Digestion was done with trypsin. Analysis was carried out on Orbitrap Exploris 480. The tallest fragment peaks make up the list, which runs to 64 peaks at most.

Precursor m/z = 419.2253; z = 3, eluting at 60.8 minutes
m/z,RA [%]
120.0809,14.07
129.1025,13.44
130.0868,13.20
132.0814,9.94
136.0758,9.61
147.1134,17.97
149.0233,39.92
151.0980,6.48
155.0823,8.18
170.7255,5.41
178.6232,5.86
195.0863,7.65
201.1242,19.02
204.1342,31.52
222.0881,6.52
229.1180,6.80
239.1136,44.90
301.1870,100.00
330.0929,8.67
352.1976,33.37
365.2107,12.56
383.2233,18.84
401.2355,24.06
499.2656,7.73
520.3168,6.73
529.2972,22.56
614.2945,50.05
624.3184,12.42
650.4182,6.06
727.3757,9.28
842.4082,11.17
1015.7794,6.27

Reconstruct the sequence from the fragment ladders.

The precursor at m/z 419.2253 with charge 3+ has a neutral mass of 1254.654 Da.

y series, reading in from the C-terminus, initial value water plus a proton (19.018):
y1 147.1134: +128.0956 = K
y2 204.1342: +57.0208 = G
y3 301.1870: +97.0528 = P
y5 529.2972: +228.1102 = a gap that may be D + L/I, or E + V, or M + P (this step gives no order)
The whole peptide (MH+) lies 726.36 above the last y ion, matching a stretch of undetermined residues

For the b series, read from the N-terminus and start from a proton (1.007):
b2 239.1136: +238.1063 = a gap that may be H + T (this step gives no order)
b3 352.1976: +113.0840 = L/I
b4 499.2656: +147.0680 = F
b5 614.2945: +115.0289 = D
b6 727.3757: +113.0812 = L/I
b7 842.4082: +115.0325 = D

From b 842.4082, y 301.1870 and the neutral mass: 113.07 = L/I

So far the sequence reads <238.1063>LFDLDLPGK, with masses in place of the unread parts. Each L may be isoleucine.

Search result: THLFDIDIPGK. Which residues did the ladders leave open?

- TH: calculated 238.107, observed 238.1063
Whole peptide: calculated 1254.661 Da, measured 1254.654.

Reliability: 0.99
Assigned peaks:
* 147.11 = y(1)
* 204.13 = y(2)
* 301.19 = y(3)
* 151.10 = y(3)++
* 529.30 = y(5)
* 239.11 = b(2)
* 352.20 = b(3)
* 499.27 = b(4)
* 614.29 = b(5)
* 727.38 = b(6)
* 842.41 = b(7)
* 129.10 = y(1)-H2O
* 130.09 = y(1)-NH3
* 155.08 = internal PG
* 201.12 = internal DI-CO
* 229.12 = internal DI
* 120.08 = immonium F